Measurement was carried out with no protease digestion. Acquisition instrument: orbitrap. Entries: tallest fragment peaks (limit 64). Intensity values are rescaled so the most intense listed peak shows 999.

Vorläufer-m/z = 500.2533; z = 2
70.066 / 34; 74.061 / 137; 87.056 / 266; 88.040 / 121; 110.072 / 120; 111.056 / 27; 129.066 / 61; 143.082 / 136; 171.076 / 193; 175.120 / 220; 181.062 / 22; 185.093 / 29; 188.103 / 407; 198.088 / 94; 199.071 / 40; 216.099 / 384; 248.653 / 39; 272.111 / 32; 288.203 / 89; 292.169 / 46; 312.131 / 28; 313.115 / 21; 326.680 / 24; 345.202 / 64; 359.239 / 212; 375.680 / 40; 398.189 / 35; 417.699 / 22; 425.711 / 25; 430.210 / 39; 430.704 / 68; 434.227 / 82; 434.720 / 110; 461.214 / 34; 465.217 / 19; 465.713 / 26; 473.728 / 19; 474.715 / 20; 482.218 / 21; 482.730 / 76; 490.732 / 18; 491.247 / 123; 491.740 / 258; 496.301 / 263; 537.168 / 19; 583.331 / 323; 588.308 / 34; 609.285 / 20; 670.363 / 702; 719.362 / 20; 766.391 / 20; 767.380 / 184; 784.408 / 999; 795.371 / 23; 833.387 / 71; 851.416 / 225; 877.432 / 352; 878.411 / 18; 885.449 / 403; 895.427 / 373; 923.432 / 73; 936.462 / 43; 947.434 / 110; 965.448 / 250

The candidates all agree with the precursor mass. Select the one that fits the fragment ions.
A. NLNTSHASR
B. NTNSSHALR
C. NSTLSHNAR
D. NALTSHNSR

B: NTNSSHALR.

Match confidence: confident
Ions assigned: Imm-T at 74.061, a1+ at 87.056, Imm-H at 110.072, y1+ at 175.120, a2+ at 188.103, b2-H2O+ at 198.088, b2-NH3+ at 199.071, b2+ at 216.099, y4++ at 248.653, y2+ at 288.203, y5++ at 292.169, b3-H2O+ at 312.131, b3-NH3+ at 313.115, y6-H2O++ at 326.680, y3+ at 359.239, y8-H2O++ at 434.227, y8-NH3++ at 434.720, parent-H2O++ at 491.247, parent-NH3++ at 491.740, y4+ at 496.301, y5+ at 583.331, y6+ at 670.363, y7-H2O+ at 766.391, y7-NH3+ at 767.380, y7+ at 784.408, y8+ at 885.449